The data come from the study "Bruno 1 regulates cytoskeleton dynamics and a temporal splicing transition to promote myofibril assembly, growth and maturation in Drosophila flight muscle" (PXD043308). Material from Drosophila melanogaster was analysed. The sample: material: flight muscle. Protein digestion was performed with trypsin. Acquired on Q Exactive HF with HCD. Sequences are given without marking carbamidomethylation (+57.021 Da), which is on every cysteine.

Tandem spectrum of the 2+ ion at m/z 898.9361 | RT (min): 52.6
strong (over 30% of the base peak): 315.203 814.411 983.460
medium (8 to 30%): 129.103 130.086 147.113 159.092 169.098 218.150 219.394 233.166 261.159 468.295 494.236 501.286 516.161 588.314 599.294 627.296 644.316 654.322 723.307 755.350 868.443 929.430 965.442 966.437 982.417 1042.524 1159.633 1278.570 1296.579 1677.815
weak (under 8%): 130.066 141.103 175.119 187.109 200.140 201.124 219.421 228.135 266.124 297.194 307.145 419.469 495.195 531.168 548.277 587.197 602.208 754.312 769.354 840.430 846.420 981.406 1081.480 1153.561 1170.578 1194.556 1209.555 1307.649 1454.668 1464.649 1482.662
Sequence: FINDHQLDPESWPAK
Estimated confidence: 99%
Modified residues: none | Elemental formula: C82H117N21O25 | Monoisotopic mass: 1795.8529 Da | Explained intensity: 79% | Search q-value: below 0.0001 | Precursor neutral mass: 1795.858 Da
Fragment assignments: y1-H2O 129.103; y1-NH3 130.086; int(PA-CO) 141.103; y1 147.113; imm W 159.092; int(PA) 169.098; y2-H2O 200.140; y2-NH3 201.124; y2 218.150; int(IN) 228.135; a2 233.166; b2 261.159; int(HQ) 266.124; y3-H2O 297.194; y3 315.203; int(DHQL) 494.236; int(NDHQ) 495.195; y4 501.286; y5 588.314; a5 599.294; b5 627.296; y11 2+ 654.322; b6 755.350; y7 814.411; b7 868.443; y8 929.430; b8-H2O 965.442; b8-NH3 966.437; b8 983.460; y9 1042.524; y10-NH3 1153.561; y10 1170.578; b10 1209.555; b11-H2O 1278.570; b11 1296.579; y11 1307.649; a12 1454.668; b12-H2O 1464.649; b12 1482.662